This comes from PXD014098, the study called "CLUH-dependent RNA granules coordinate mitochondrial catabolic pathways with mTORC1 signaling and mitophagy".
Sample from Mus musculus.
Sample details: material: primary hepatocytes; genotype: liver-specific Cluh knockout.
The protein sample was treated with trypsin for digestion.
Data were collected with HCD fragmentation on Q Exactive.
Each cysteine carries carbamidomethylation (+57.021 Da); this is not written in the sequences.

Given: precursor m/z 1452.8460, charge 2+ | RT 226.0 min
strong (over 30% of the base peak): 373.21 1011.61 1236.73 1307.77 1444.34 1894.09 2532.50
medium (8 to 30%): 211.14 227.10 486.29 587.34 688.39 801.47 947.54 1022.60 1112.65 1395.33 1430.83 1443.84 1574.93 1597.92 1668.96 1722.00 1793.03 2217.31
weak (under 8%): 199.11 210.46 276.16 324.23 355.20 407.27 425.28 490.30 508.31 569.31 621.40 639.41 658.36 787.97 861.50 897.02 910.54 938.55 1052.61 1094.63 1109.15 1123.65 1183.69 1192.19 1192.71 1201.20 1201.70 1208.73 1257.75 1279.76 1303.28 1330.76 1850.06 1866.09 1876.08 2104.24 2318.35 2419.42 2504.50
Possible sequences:
- DLAPTGIRVVTIAPGLFATPLLTTLPEK, 99%
Mods: none
Calculated mass: 2903.6736 Da
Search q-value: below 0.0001
From protein: 3-hydroxyacyl-CoA dehydrogenase type-2 (Hsd17b10, O08756)
Neutral mass: 2903.677 Da
Order not shown by the fragments: L2-A3, P4-V10, P14-G15, P20-L21, E27-K28
Annotated peaks:
199.11,int. PT
211.14,int. PL
227.10,int. PE
276.16,y(2)
324.23,int. PLL
355.20,y(3)-H2O
373.21,y(3)
425.28,int. TPLL
486.29,y(4)
587.34,y(5)
639.41,int. PLLTTL
688.39,y(6)
787.97,b(16)²⁺
801.47,y(7)
861.50,b(17)²⁺
897.02,b(18)²⁺
938.55,b(19)-H2O²⁺
947.54,b(19)²⁺
1011.61,y(9)
1022.60,b(10)
1052.61,b(21)²⁺
1109.15,b(22)²⁺
1112.65,y(10)
1123.65,b(11)
1183.69,y(11)
1201.20,b(24)-H2O²⁺
1201.70,b(24)-NH3²⁺
1208.73,a(12)
1236.73,b(12)
1257.75,b(25)-H2O²⁺
1303.28,y(25)²⁺
1307.77,b(13)
1330.76,y(12)
1395.33,y(27)²⁺
1443.84,y(13)
1444.34,precursor-NH3²⁺
1574.93,b(16)
1597.92,y(15)
1668.96,y(16)
1722.00,b(17)
1793.03,b(18)
1866.09,a(19)
1876.08,b(19)-H2O
1894.09,b(19)
2104.24,b(21)
2217.31,b(22)
2318.35,b(23)
2419.42,b(24)
2504.50,a(25)
2532.50,b(25)